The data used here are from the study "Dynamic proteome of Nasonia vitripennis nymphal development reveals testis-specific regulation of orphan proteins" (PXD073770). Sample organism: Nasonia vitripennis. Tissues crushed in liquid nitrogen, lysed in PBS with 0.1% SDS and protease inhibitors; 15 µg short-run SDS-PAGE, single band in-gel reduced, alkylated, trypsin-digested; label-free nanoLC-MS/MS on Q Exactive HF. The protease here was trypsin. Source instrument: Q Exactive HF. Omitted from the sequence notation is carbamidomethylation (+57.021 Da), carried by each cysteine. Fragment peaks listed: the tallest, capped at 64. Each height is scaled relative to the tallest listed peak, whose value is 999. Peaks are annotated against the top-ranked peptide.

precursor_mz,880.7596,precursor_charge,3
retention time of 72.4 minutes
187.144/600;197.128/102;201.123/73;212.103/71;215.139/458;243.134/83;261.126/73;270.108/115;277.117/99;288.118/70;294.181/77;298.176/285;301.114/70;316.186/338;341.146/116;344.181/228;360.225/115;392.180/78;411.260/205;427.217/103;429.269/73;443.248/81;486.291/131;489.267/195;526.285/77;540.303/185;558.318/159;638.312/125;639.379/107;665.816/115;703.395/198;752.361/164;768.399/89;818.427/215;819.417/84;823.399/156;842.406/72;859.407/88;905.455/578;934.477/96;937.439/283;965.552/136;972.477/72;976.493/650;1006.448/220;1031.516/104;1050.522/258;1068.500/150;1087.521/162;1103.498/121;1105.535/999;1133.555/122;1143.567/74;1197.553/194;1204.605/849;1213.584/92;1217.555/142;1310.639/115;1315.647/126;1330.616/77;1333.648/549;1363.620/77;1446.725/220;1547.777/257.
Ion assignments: {"y2": 294.181, "y6": 638.312, "y7": 752.361, "y8": 823.399, "y9": 937.439, "y10": 1050.522, "y11": 1197.553, "y12": 1310.639, "b3": 288.118, "b9": 1006.448, "b10": 1103.498, "b12": 1330.616, "b12^2+": 665.816, "y11-CH4SO": 1133.555, "b3-H2O": 270.108, "b4-H2O": 341.146}
Interpretation: DATAFEKENPNILM[+15.9949]LNANGTGEFK
Estimated confidence: high
Close rivals: none close
Mods: oxidation on M14
Intensity explained: 19%
Backbone bonds with an ion: 11 of 23
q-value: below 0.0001
Species: Nasonia vitripennis
Measured neutral mass: 2639.257 Da
Residues whose order the peaks leave open: D1-T3, A4-N9, N11-I12, G19-E22, F23-K24
Likely co-fragmented peptide: TITLEVEASDTIENVK [z=2] - b2 215.139, b3 316.186, y3 360.225, b4 429.269, y4 489.267, y6 703.395, y7 818.427, y8 905.455, y9 976.493, y10 1105.535, y11 1204.605, y12 1333.648, y13 1446.725, y14 1547.777